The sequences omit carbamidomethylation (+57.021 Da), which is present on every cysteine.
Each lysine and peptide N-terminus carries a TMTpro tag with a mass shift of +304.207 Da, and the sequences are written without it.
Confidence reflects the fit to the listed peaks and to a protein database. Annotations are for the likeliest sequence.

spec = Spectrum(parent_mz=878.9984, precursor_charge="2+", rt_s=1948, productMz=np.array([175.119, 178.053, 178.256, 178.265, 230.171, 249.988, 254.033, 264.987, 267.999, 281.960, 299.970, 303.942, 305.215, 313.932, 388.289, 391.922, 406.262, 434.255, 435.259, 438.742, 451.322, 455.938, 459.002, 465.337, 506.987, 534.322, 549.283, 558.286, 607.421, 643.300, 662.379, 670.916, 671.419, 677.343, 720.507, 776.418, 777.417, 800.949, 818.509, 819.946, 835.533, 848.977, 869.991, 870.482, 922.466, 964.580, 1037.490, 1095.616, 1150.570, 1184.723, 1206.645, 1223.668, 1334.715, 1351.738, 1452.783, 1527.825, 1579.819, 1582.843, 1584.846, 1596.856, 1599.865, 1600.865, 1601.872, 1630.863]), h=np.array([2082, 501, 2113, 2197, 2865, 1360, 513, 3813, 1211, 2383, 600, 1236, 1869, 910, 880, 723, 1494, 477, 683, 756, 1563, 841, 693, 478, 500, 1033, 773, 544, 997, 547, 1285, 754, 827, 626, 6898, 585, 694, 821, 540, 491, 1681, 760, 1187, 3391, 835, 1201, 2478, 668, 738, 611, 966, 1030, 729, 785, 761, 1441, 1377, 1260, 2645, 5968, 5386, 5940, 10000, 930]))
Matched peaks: [(175.119, "y1"), (607.421, "y2"), (720.507, "y3"), (835.533, "y4"), (964.580, "y5"), (1095.616, "y6"), (1223.668, "y7"), (1351.738, "y8"), (406.262, "b1"), (534.322, "b2"), (662.379, "b3"), (922.466, "b5"), (1037.490, "b6"), (1150.570, "b7"), (818.509, "y4-NH3"), (1206.645, "y7-NH3"), (1334.715, "y8-NH3"), (869.991, "p-H2O^2"), (870.482, "p-NH3^2"), (305.215, "cleaved tag")]
Matches:
#1 TQQMEDLKR, 99%
Error: +1.4 ppm
Matched intensity: 31%
Protein: Myosin-6 (Myh6, Q02566)
Protein positions: 1311-1319
Species: Mus musculus
Observed mass: 1755.982 Da
Cleavage: one end was not made by the enzyme
Residues the ladder does not order: none

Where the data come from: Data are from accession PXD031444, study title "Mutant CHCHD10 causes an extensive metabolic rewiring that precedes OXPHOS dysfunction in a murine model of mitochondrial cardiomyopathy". Material from Mus musculus was analysed. Sample conditions: material: heart. The digest was prepared with trypsin. Instrument = Orbitrap Fusion Lumos; fragmentation = HCD.